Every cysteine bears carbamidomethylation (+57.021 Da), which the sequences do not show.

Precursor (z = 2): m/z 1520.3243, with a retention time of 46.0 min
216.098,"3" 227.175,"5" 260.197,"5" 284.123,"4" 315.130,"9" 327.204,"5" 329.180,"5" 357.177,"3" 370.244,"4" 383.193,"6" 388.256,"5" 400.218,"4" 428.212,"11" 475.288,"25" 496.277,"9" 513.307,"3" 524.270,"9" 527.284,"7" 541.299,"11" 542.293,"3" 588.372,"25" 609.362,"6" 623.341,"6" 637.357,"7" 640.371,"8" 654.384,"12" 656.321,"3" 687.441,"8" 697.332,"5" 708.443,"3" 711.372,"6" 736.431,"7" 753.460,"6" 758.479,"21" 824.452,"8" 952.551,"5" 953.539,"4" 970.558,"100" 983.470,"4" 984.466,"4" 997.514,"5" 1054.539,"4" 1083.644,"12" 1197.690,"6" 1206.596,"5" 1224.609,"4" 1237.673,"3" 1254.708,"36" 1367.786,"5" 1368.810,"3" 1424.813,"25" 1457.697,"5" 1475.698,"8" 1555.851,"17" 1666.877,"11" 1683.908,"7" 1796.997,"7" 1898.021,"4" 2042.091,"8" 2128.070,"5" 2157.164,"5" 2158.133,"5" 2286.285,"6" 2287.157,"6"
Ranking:
  LIAENLVEDGSTLQMGIGNIPDAVLSQLK as its M+1 isotope (90%)
Mods: none; Chemical formula: C132H224N34O45S; Intensity explained: 80%; Cleavages seen: 21 of 28; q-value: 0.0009; Protein match: Uncharacterized protein (M513_01126, A0A085MKZ7); Taxon: Trichuris suis; Measured neutral mass: 3038.634 Da (M+1 peak)
Fragment assignments: [(216.098, "int SQ"), (227.175, "b2"), (260.197, "y2"), (284.123, "int PDA"), (315.130, "int AEN"), (327.204, "int NLV"), (329.180, "int LSQ"), (357.177, "int ENL"), (370.244, "y3-H2O"), (383.193, "int PDAV"), (388.256, "y3"), (428.212, "int IAEN"), (475.288, "y4"), (496.277, "int PDAVL"), (513.307, "a5"), (524.270, "b5-NH3"), (541.299, "b5"), (588.372, "y5"), (637.357, "b6-NH3"), (654.384, "b6"), (687.441, "y6"), (736.431, "b7-NH3"), (753.460, "b7"), (758.479, "y7"), (952.551, "y9-H2O"), (953.539, "y9-NH3"), (970.558, "y9"), (997.514, "b9"), (1054.539, "b10"), (1083.644, "y10"), (1197.690, "y11"), (1224.609, "b12-H2O"), (1237.673, "y12-NH3"), (1254.708, "y12"), (1367.786, "y13"), (1424.813, "y14"), (1555.851, "y15"), (1666.877, "y16-NH3"), (1683.908, "y16"), (1796.997, "y17"), (2042.091, "y20")]

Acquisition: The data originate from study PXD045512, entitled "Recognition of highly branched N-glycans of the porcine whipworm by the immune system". Biological source: Trichuris suis. Proteins were cut into peptides with trypsin. Tandem mass spectra were obtained on Q Exactive.